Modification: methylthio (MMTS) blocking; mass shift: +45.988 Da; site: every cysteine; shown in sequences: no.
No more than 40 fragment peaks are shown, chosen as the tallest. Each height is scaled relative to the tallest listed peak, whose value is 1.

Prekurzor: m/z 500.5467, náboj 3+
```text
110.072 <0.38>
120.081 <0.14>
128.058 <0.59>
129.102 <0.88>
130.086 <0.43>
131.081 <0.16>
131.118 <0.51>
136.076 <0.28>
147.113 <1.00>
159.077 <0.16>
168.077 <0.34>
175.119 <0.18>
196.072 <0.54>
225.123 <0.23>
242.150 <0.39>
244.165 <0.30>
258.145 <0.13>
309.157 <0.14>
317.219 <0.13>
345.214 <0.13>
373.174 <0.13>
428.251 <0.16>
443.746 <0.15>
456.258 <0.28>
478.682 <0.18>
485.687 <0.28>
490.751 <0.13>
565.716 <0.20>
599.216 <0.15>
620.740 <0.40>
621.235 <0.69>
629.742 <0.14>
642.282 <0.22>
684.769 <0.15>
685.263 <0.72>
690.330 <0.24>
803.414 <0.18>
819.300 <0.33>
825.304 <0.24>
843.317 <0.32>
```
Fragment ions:
147.113,y1
599.216,y5
819.300,y7
478.682,y8^2+
565.716,y10^2+
629.742,y11^2+
242.150,b2
129.102,y1-H2O
130.086,y1-NH3
258.145,y2-H2O
620.740,y11-H2O^2+
621.235,y11-NH3^2+
684.769,y12-H2O^2+
685.263,y12-NH3^2+
225.123,b2-NH3
110.072,imm. H
136.076,imm. Y
Candidate sequences: {"LQQSSHGYSCSEK": "almost certain, 99%"}
Modifications: only the fixed ones | Precursor error: +0.1 ppm | Intensity explained: 54% | Species: Homo sapiens | Measured neutral mass: 1498.618 Da | Residues the ladder does not order: L1-Q2, G7-Y8, S9-E12

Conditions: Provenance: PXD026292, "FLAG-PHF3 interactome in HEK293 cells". This sample is of Homo sapiens origin. The sample: strain: HEK293T; material: cells (anti-FLAG immunoprecipitate); time: 48 h after transfection. Enzyme used for proteolysis: trypsin. Fragmentation was carried out by HCD, with Q Exactive as the instrument.